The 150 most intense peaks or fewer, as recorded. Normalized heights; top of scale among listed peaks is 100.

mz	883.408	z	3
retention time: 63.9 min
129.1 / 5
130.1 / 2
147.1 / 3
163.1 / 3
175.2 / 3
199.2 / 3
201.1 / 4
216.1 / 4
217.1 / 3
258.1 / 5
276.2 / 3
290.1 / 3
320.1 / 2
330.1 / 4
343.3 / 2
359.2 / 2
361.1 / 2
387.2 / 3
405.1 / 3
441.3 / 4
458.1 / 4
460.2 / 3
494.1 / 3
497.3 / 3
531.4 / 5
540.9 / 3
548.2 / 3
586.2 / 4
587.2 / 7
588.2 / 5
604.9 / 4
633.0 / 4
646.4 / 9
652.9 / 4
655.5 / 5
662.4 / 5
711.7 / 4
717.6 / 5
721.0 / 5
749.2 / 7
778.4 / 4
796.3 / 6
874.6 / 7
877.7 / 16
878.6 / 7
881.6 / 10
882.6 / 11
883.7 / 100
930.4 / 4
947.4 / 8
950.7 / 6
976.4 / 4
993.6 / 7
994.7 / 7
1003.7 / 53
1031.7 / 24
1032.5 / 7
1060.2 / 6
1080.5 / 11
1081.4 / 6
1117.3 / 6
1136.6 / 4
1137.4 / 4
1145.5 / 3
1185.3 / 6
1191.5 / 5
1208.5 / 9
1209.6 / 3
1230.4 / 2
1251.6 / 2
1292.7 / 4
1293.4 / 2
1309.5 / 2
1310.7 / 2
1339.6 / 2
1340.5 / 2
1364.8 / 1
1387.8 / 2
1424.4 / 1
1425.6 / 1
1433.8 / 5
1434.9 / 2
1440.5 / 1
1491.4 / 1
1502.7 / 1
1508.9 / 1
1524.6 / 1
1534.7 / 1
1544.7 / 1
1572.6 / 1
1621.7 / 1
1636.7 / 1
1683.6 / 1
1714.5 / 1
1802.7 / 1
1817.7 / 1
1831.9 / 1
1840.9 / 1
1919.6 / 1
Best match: FDGWDKVVFNTMQSGQW[Dioxidation]GKEEK, strong, 85%
Modifications: dioxidation on W17; Theoretical neutral mass: 2647.2013 Da; Bonds covered: 10 of 21; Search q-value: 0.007; Protein: Galectin-4 (Lgals4, Q8K419); Residues: 68-89; Organism: Mus musculus; Order taken from the database: F1-D2, W4-K6, F9-T11, M12-Q13, G15-K19
Interpreted peaks: 129.1 -> y1-H2O; 147.1 -> y1; 258.1 -> y2-H2O; 276.2 -> y2; 320.1 -> b3; 387.2 -> y3-H2O; 405.1 -> y3; 497.3 -> y8(2+); 540.9 -> y9(2+); 646.4 -> b11-H2O(2+); 655.5 -> b11(2+); 749.2 -> b6; 796.3 -> y20(3+); 877.7 -> parent-H2O(3+); 930.4 -> b8-NH3; 947.4 -> b8; 950.7 -> y16(2+); 976.4 -> y8-NH3; 993.6 -> y8; 1080.5 -> y9; 1081.4 -> y9 13C; 1208.5 -> y10 or b10; 1309.5 -> b11; 1339.6 -> y11; 1340.5 -> y11 13C

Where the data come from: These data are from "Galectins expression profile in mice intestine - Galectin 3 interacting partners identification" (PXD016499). The biological source of the sample is Mus musculus. Recorded for this sample: strain: C57BL/6; material: jejunum enterocytes. Digested with trypsin. Fragmentation mode: HCD. Fragment tolerance: 0.5 m/z.